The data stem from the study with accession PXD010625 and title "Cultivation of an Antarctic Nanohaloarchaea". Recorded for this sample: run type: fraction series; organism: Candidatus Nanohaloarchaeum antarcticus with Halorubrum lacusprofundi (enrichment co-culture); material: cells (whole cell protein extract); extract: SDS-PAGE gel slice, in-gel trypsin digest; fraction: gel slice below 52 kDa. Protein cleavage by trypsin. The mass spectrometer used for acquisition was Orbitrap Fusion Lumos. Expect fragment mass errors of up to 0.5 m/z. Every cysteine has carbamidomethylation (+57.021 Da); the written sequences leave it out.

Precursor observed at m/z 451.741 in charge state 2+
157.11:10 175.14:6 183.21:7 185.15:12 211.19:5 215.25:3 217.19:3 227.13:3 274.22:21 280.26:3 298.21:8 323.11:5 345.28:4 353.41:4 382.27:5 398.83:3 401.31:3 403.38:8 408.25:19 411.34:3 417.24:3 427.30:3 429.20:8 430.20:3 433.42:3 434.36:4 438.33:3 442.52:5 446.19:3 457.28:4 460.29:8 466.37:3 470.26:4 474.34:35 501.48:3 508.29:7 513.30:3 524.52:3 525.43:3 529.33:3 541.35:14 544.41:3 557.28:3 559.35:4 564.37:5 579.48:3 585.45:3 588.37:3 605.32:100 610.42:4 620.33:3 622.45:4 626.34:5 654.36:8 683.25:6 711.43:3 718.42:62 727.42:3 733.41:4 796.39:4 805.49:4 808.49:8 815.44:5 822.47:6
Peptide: SPIMAEVR
Match probability: 0.99
Other possibilities: nothing close
Modifications: none | Chemical formula: C38H67N11O12S | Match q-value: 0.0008 | Measured neutral mass: 901.467 Da | Order not fixed by the main ion series: none
Annotation:
157.11 10 a2 or y1-H2O
175.14 6 y1
183.21 7 unassigned
185.15 12 b2
211.19 5 unassigned
215.25 3 unassigned
217.19 3 unassigned
227.13 3 unassigned
274.22 21 y2
280.26 3 b3-H2O
298.21 8 b3
323.11 5 unassigned
345.28 4 unassigned
353.41 4 unassigned
382.27 5 unassigned
398.83 3 unassigned
401.31 3 unassigned
403.38 8 y3
408.25 19 y7 2+
411.34 3 unassigned
417.24 3 unassigned
427.30 3 unassigned
429.20 8 b4
430.20 3 b4 isotope
433.42 3 unassigned
434.36 4 unassigned
438.33 3 unassigned
442.52 5 unassigned
446.19 3 unassigned
457.28 4 y4-NH3
460.29 8 unassigned
466.37 3 unassigned
470.26 4 unassigned
474.34 35 y4
501.48 3 unassigned
508.29 7 unassigned
513.30 3 unassigned
524.52 3 unassigned
525.43 3 unassigned
529.33 3 unassigned
541.35 14 unassigned
544.41 3 unassigned
557.28 3 unassigned
559.35 4 unassigned
564.37 5 unassigned
579.48 3 unassigned
585.45 3 unassigned
588.37 3 unassigned
605.32 100 y5
610.42 4 unassigned
620.33 3 unassigned
622.45 4 unassigned
626.34 5 unassigned
654.36 8 unassigned
683.25 6 unassigned
711.43 3 unassigned
718.42 62 y6
727.42 3 unassigned
733.41 4 unassigned
796.39 4 unassigned
805.49 4 unassigned
808.49 8 unassigned
815.44 5 y7
822.47 6 unassigned